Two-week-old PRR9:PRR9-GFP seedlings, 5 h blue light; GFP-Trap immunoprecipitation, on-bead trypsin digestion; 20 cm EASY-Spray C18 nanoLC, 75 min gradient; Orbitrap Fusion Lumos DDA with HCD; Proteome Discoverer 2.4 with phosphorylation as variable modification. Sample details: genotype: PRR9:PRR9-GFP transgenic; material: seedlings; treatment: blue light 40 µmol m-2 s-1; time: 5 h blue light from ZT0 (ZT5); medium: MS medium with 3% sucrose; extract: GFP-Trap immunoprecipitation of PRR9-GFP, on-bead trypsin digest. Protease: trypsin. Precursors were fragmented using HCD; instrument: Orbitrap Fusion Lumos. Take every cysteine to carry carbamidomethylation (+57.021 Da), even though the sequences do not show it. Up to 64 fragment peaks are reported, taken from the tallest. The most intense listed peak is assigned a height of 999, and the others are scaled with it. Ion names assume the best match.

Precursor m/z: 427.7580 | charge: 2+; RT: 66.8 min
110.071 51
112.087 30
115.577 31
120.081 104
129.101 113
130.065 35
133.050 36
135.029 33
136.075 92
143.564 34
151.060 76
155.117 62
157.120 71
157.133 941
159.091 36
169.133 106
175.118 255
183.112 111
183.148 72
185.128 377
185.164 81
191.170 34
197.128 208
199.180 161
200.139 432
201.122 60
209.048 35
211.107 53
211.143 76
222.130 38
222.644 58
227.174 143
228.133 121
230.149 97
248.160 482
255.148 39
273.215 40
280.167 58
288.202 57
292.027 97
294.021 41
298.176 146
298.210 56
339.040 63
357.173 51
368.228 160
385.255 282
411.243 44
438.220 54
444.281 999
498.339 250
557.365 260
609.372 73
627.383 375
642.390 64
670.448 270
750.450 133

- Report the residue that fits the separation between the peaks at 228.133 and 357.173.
  The peaks are 129.040 apart, matching glutamate (E) with residue mass 129.043.

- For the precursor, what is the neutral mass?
  The calculation (m/z − 1.00728) × 2 returns 853.501 Da.

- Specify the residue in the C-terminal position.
  Arginine, i.e. R.

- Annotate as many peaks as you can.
  m/z 175.118: y1 +R
m/z 288.202: y2 +L
m/z 385.255: y3 +P
m/z 498.339: y4 +I
m/z 627.383: y5 +E
m/z 228.133: b2 +NL
m/z 357.173: b3 +E
m/z 368.228: y3-NH3
m/z 609.372: y5-H2O
m/z 211.107: b2-NH3
m/z 200.139: a2
m/z 112.087: imm(R-NH3)

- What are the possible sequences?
    NLEIPLR: 0.95

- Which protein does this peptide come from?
  (thale cress) hypothetical protein (AT9943_LOCUS19641, A0A7G2F972), residues 230 to 236; number of other genes with the same peptide: 4.

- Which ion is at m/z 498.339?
  Ion: y4. m/z: 498.339. Corresponds to the last 4 residues (IPLR), charge 1+.

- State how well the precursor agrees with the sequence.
  Since the calculated m/z is 427.7584, the error works out to -0.8 ppm.

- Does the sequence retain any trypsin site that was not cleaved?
  None present.